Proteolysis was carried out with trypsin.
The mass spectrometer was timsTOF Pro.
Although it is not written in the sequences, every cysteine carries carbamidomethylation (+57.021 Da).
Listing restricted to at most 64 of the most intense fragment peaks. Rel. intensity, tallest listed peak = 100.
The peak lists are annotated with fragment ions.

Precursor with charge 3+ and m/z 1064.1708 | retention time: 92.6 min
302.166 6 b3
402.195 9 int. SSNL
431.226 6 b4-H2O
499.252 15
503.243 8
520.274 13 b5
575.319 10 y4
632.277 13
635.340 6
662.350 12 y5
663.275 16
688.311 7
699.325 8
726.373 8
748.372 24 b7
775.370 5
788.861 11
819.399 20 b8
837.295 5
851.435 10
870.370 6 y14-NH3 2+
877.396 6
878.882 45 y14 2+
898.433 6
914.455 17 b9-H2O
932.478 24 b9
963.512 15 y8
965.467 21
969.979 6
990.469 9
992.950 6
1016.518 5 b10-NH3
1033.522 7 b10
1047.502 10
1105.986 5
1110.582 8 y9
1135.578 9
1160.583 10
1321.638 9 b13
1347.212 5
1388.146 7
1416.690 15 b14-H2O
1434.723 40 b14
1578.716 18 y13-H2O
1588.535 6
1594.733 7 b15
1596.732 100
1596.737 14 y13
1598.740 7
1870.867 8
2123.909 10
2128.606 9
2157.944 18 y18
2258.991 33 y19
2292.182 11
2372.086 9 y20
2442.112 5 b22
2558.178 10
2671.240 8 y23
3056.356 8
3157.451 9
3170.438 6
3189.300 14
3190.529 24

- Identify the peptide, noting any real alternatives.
  SLTFANNALTSSNLCPDCNFLTSSWIEK (prob. 99%)
Probably co-isolated: DATM(ox)TILDIGIPTGFSVDSR/2 at m/z 1063.03, with 877.396 b8; 965.467 y9; 1047.502 b10; 1135.578 y11; 1160.583 b11